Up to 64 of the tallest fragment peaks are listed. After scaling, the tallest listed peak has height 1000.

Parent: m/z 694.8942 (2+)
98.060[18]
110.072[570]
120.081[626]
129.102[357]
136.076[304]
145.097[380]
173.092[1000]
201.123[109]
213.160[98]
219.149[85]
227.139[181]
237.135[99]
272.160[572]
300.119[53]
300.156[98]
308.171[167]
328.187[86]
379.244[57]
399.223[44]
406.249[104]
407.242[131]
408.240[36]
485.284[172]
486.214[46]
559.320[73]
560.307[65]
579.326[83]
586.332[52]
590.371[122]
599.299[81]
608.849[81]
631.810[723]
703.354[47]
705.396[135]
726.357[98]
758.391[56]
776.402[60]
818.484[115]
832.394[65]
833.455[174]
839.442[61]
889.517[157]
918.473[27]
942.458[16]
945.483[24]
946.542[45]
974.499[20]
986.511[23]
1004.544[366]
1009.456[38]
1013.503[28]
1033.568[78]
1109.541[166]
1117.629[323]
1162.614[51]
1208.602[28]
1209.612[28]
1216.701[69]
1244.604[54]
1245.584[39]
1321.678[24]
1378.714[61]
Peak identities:
y3 406.249
y5 590.371
y6 705.396
y7 818.484
y8 889.517
y9 1004.544
y10 1117.629
y10++ 559.320
y11 1216.701
y11++ 608.849
b2 173.092
b3 272.160
y1-H2O 129.102
a2 145.097
LDA internal 300.156
VLD internal 328.187
AVLD internal 399.223
Best candidate: TAVLDAIDALMKK
How sure: very strong, 99%
Alternatives: n/a
Modified residues: none
Chemical formula: C61H109N15O19S
Mass error: -0.5 ppm
Matched intensity: 45%
Backbone bonds with an ion: 8 of 12
Protein match: Ran GTPase-activating protein 1 (Rangap1, P46061)
Position in protein: 490-502
Observed mass: 1387.774 Da
Order taken from the database: T1-A2, A9-L10, M11-K13
Probably mixed in: HVINFDLPSDIEEYVHR, charge 3, m/z 695.01; its peaks: b2 237.135, y5 703.354, b6 726.357, y6 832.394, b7 839.442, y7 945.483

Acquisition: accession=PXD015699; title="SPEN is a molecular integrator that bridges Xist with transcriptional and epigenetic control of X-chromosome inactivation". Source organism: Mus musculus. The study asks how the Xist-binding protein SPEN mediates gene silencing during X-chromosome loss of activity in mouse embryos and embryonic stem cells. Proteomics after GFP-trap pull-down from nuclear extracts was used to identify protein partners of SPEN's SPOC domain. Experimental condition: material: nuclear extract; extract: GFP-trap immunoprecipitate. Proteins were proteolysed with trypsin. Instrument: Q Exactive HF-X, HCD.